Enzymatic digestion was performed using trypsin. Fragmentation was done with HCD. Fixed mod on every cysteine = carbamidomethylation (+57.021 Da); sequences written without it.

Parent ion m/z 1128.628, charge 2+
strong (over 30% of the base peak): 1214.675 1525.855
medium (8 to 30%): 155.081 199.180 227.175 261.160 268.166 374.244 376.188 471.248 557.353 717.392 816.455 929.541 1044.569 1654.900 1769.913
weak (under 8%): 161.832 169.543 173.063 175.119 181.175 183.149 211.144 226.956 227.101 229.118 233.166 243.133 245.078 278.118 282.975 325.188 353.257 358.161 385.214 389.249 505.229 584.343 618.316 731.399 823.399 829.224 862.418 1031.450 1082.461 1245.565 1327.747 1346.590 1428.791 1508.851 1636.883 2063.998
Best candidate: ILFLDEPTIGLDIVAQETIR
Conf.: confident, 99%
Modifications: none
Molecular formula: C103H170N24O32
Backbone bonds with an ion: 14 of 19
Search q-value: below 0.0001
Protein match: ABC-type daunorubicin resistance ATP-binding protein (drrA, Q6MHF8)
Position in protein: 178-197
Residues whose order the peaks leave open: G10-L11, A15-E17, T18-I19
Peak annotations: 175.119 (y1); 389.249 (y3); 717.392 (y6); 816.455 (y7); 929.541 (y8); 1044.569 (y9); 1214.675 (y11); 1327.747 (y12); 1428.791 (y13); 1525.855 (y14); 1654.900 (y15); 1769.913 (y16); 227.175 (b2); 374.244 (b3); 731.399 (b6); 1508.851 (y14-NH3); 1636.883 (y15-H2O); 584.343 (b5-H2O); 199.180 (a2); 227.101 (int EP); 229.118 (int LD); 233.166 (int LF-CO); 245.078 (int DE); 261.160 (int LF); 358.161 (int LDE); 376.188 (int FLD); 505.229 (int FLDE)